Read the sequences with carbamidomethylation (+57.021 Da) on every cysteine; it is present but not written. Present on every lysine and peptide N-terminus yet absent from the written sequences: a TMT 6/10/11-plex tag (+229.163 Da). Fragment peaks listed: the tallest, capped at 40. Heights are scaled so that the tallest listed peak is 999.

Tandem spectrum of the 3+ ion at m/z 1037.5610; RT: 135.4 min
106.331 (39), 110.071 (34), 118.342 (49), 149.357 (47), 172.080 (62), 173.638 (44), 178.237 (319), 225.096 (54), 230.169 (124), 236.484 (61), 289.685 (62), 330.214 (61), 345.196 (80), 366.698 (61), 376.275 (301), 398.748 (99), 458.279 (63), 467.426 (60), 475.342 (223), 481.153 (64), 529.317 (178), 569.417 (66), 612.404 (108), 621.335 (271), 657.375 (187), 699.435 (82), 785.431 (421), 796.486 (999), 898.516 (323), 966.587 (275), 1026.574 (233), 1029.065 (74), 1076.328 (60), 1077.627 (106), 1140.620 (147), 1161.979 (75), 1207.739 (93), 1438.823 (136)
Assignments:
110.071 immonium H
225.096 int. SH
230.169 tag ion
345.196 b1
376.275 y1
398.748 y5^2
458.279 b2
475.342 y2
529.317 b3
612.404 y3
657.375 b4
699.435 y4
785.431 b5
796.486 y5
898.516 b6
966.587 y7
1026.574 b7
1077.627 y8-NH3
1140.620 b8
1207.739 y9
1438.823 y12
Best match: DIAQQLQNTCASLGSSIQGLPSHVK
Chance of being right: 99%
PTMs: only the fixed ones
Monoisotopic mass: 3109.6596 Da
Matched intensity: 74%
Bonds covered: 16 of 24
From protein: Perilipin (PLIN3, A0ABI8AS21)
Protein positions: 342-366
Protein's organism: Felis catus

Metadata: Origin (species): Felis catus. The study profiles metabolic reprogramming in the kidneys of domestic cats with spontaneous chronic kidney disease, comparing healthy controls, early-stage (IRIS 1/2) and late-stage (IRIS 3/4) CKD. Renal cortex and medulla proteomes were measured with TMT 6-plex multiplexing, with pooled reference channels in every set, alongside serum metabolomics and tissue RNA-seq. Experimental condition: material: kidney cortex. The peptides result from digestion with trypsin. Measured on Orbitrap Fusion Lumos.